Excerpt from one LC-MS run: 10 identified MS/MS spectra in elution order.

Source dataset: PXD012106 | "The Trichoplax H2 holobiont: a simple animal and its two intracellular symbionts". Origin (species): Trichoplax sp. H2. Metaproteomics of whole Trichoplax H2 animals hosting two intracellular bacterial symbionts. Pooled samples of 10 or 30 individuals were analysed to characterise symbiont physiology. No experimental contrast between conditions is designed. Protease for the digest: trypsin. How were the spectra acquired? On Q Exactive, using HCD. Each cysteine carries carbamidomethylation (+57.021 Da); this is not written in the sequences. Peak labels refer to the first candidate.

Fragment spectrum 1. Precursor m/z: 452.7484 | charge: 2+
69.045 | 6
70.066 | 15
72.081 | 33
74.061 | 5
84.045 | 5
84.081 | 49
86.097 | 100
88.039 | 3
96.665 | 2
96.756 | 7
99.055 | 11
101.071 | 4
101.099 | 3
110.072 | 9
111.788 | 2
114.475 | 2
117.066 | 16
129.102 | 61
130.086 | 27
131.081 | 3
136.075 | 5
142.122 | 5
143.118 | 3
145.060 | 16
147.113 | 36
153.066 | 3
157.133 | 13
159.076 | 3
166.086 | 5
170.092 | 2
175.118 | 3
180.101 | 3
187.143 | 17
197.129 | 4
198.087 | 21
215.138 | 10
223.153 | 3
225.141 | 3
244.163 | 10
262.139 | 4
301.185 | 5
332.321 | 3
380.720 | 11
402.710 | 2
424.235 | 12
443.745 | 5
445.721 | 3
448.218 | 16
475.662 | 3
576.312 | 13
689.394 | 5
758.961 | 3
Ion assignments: 86.097 is imm L/I, 129.102 is y1-H2O, 84.081 is imm K-NH3, 147.113 is y1, 130.086 is y1-NH3, 198.087 is b3-H2O, 145.060 is b2, 448.218 is y3, 117.066 is a2, 576.312 is y4, 424.235 is y7 2+, 380.720 is y6 2+, 443.745 is precursor-H2O 2+, 689.394 is y5, 262.139 is y2, 88.039 is imm D, 131.081 is internal SA-CO, 159.076 is internal SA
Suggested sequence: GSAIKWDK, secure, 99%
Matched intensity: 65%

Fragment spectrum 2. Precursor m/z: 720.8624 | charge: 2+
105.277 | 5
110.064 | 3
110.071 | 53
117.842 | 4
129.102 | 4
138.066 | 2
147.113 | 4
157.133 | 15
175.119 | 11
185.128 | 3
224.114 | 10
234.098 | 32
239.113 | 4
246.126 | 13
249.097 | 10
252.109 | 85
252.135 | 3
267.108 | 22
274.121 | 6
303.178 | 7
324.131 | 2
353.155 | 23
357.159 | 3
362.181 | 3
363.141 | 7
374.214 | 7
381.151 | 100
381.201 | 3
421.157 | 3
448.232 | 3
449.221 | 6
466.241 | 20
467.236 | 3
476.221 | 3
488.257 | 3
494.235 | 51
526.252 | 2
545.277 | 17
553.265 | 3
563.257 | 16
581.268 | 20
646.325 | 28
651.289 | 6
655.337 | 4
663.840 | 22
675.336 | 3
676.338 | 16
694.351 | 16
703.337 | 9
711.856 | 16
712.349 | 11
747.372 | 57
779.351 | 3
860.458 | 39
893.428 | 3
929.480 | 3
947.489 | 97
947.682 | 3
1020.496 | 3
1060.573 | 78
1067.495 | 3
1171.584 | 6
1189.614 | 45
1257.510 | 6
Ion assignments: 381.151 is b4, 947.489 is y10, 252.109 is b3, 1060.573 is y11, 747.372 is y8, 110.071 is imm H, 494.235 is b5, 1189.614 is y12, 860.458 is y9, 234.098 is b3-H2O, 646.325 is y7, 353.155 is a4, 663.840 is y13 2+, 267.108 is internal HE, 466.241 is a5, 581.268 is b6, 545.277 is y6, 563.257 is b6-H2O, 694.351 is b7, 676.338 is b7-H2O, 711.856 is precursor-H2O 2+, 175.119 is y1, 712.349 is precursor-NH3 2+, 224.114 is a3, 249.097 is internal HE-H2O, 363.141 is b4-H2O, 303.178 is y3, 374.214 is y4, 239.113 is internal HE-CO, 488.257 is y5, 929.480 is y10-H2O, 476.221 is b5-H2O, 324.131 is internal GHE
Suggested sequence: GGHELSLTTGNAGAR, secure, 99%
Matched intensity: 87%
Likely interfering peptide: CLM[+15.9949]QIQSDSGSAK (2+), giving 147.113 is y1, 274.121 is b2, 421.157 is b3, 651.289 is y7, 779.351 is y8, 1020.496 is y10

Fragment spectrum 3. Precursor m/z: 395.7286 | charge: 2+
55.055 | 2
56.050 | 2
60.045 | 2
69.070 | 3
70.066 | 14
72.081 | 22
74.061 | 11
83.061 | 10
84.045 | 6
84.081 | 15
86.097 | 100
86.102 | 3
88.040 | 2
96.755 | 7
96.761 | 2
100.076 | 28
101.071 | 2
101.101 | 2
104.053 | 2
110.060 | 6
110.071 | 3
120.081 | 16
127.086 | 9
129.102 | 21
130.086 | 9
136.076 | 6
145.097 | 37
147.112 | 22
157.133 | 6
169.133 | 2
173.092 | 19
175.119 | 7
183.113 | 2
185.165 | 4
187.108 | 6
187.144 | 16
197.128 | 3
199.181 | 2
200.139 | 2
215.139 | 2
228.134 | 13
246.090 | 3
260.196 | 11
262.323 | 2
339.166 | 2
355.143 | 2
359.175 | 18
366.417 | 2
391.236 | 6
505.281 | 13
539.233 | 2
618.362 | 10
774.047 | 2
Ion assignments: 86.097 is imm L/I, 145.097 is a2, 147.112 is y1, 129.102 is y1-H2O, 173.092 is b2, 359.175 is internal INM, 187.144 is internal TI-CO, 84.081 is imm K-NH3, 228.134 is internal IN, 505.281 is y4, 74.061 is imm T, 260.196 is y2, 618.362 is y5, 130.086 is y1-NH3, 391.236 is y3, 246.090 is internal NM, 197.128 is internal TI-H2O, 200.139 is internal IN-CO, 104.053 is imm M, 215.139 is internal TI
Suggested sequence: ATINMLK, secure, 99%
Matched intensity: 64%

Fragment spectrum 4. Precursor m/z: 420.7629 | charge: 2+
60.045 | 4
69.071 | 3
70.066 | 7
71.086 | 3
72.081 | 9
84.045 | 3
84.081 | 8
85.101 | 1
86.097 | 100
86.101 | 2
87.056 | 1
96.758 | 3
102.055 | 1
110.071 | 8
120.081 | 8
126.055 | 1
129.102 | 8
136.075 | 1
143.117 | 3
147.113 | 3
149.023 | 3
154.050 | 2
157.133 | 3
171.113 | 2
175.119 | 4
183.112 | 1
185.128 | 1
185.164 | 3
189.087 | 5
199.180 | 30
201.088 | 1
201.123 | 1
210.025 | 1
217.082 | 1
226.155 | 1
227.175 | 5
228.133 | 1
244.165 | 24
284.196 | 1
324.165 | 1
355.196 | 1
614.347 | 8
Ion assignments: 86.097 is imm L/I, 199.180 is a2, 244.165 is y2, 84.081 is imm K-NH3, 614.347 is y6, 129.102 is y1-H2O, 70.066 is imm P, 227.175 is b2, 84.045 is imm E-H2O, 143.117 is internal IG-CO, 147.113 is y1, 157.133 is internal LA-CO, 171.113 is internal IG, 201.088 is internal AE, 185.128 is internal LA, 102.055 is imm E, 355.196 is y3-H2O, 226.155 is y2-H2O, 284.196 is b3
Suggested sequence: IIGLAEPK, probable, 95%
Matched intensity: 76%

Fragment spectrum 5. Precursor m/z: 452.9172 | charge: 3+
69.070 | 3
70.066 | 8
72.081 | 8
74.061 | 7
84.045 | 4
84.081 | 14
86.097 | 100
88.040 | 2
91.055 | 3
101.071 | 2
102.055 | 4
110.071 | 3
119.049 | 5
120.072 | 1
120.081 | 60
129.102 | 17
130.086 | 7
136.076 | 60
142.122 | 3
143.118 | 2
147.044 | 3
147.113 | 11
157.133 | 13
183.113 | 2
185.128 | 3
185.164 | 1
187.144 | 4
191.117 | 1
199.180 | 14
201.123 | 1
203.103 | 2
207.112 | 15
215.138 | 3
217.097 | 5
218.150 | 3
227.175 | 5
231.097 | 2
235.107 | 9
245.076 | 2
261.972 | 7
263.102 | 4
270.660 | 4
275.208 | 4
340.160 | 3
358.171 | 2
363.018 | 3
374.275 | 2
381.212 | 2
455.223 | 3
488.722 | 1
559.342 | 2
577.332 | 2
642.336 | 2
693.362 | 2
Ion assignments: 86.097 is imm L/I, 129.102 is y1-H2O, 84.081 is imm K-NH3, 147.113 is y1, 70.066 is imm P, 74.061 is y1 2+, 130.086 is y1-NH3, 84.045 is imm E-H2O, 187.144 is y3 2+, 102.055 is imm E, 340.160 is b3-H2O, 455.223 is b4, 358.171 is b3, 88.040 is imm D, 559.342 is y5
Suggested sequence: NKDPITEADIIK, probable, 90%
Matched intensity: 41%

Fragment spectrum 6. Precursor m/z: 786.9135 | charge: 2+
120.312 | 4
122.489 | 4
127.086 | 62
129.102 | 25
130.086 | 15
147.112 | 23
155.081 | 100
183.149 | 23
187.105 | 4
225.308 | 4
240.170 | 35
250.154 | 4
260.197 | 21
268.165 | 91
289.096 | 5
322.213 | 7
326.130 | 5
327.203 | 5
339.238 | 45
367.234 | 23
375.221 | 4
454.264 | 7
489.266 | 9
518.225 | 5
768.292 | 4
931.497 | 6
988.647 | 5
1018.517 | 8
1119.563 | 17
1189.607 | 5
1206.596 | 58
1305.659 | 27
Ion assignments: 155.081 is b2, 268.165 is b3, 127.086 is a2, 1206.596 is y11, 339.238 is a4, 240.170 is a3, 1305.659 is y12, 129.102 is y1-H2O, 367.234 is b4, 147.112 is y1, 260.197 is y2, 1119.563 is y10, 130.086 is y1-NH3, 489.266 is y4, 1018.517 is y9, 454.264 is b5, 375.221 is y3, 250.154 is b3-H2O, 187.105 is internal VS
Suggested sequence: GPIVSTSNQSLNDLK, secure, 99%
Matched intensity: 88%

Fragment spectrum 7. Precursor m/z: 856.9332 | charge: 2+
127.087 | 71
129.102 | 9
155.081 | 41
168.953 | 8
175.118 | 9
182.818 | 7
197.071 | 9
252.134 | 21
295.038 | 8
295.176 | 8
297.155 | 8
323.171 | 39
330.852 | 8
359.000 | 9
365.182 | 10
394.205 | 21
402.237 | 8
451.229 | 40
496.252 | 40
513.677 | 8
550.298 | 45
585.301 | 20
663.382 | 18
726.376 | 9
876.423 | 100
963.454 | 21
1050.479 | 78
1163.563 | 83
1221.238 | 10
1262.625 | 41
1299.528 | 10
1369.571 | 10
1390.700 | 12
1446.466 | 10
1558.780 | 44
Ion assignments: 876.423 is y8, 1163.563 is y11, 1050.479 is y10, 127.087 is a2, 550.298 is b6, 1558.780 is y15, 1262.625 is y12, 155.081 is b2, 451.229 is b5, 496.252 is y4, 323.171 is b4, 963.454 is y9, 394.205 is internal PPAQ, 252.134 is b3, 663.382 is b7, 1390.700 is y13, 175.118 is y1, 295.176 is a4, 297.155 is internal PAQ
Suggested sequence: GPPAQVISSPPADYTGR, secure, 99%
Matched intensity: 83%

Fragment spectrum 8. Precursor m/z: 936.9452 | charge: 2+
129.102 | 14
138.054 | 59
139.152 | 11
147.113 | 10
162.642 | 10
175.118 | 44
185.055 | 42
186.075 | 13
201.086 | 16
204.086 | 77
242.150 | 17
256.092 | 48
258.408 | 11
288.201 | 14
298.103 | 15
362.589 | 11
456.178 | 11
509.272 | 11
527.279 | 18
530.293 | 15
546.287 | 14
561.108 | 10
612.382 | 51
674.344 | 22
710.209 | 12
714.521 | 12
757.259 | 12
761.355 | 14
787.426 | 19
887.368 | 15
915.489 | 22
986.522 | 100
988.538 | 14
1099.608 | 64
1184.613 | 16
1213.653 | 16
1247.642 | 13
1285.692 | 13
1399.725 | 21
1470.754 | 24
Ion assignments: 986.522 is y8, 1099.608 is y9, 256.092 is b3-H2O, 175.118 is y1, 185.055 is b2-H2O, 1470.754 is y13, 674.344 is y5, 915.489 is y7, 1399.725 is y12, 787.426 is y6, 242.150 is internal QI, 201.086 is internal AE, 1213.653 is y10, 887.368 is b9, 288.201 is y2, 546.287 is y4, 757.259 is b8-NH3, 456.178 is b5-H2O
Suggested sequence: DSAEADANIAQIQEELR, probable, 90%
Matched intensity: 55%

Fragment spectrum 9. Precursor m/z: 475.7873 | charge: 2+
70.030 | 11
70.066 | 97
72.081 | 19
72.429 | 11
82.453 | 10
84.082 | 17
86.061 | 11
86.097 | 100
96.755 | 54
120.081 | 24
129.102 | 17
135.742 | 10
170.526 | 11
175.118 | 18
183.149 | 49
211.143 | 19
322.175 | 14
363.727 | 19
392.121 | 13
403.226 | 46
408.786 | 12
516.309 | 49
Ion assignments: 86.097 is imm L/I, 70.066 is imm P, 183.149 is internal IP-CO, 516.309 is y4, 403.226 is y3, 72.081 is imm V, 363.727 is y6 2+, 211.143 is internal IP, 175.118 is y1, 322.175 is b3
Suggested sequence: [-17.0265]-QIPLIVER, secure, 99%
Matched intensity: 68%

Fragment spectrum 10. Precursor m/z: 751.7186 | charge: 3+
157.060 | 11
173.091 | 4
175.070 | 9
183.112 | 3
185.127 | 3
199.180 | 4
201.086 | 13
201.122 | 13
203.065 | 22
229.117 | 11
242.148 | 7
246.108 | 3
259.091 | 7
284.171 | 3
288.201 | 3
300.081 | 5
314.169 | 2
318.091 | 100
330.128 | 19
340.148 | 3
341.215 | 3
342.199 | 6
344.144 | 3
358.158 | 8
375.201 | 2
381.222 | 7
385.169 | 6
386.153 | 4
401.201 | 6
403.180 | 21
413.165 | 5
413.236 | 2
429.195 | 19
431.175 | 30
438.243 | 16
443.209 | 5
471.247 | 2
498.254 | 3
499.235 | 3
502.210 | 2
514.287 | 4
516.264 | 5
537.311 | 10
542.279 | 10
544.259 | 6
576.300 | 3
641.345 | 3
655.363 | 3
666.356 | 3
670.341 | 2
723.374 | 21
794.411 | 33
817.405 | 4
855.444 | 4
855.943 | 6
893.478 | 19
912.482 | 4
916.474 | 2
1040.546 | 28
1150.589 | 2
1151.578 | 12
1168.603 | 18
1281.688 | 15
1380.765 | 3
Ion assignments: 318.091 is b3, 794.411 is y8, 431.175 is b4, 1040.546 is y10, 203.065 is b2, 723.374 is y7, 403.180 is a4, 893.478 is y9, 429.195 is internal AEEV, 330.128 is internal AEE, 1168.603 is y11, 438.243 is y4, 1281.688 is y12, 201.122 is internal DL-CO, 201.086 is internal AE, 1151.578 is y11-NH3, 229.117 is internal DL, 537.311 is y5, 175.070 is a2, 358.158 is internal EEV, 381.222 is y3, 242.148 is internal IQ, 259.091 is internal EE, 342.199 is internal DLI, 855.943 is y16 2+ isotope, 544.259 is b5, 516.264 is a5, 300.081 is b3-H2O, 413.165 is b4-H2O, 443.209 is internal IAEE, 855.444 is y16 2+, 173.091 is internal AE-CO, 344.144 is internal DDL, 185.127 is internal IA, 284.171 is y2, 666.356 is y6, 641.345 is y12 2+, 1380.765 is y13, 340.148 is internal EEV-H2O, 341.215 is internal VIQ, 1150.589 is y11-H2O, 314.169 is internal IAE, 413.236 is internal DLIA, 375.201 is internal QFV
Suggested sequence: SDDLIAEEVIQFVAGEVGPHK, secure, 99%
Matched intensity: 87%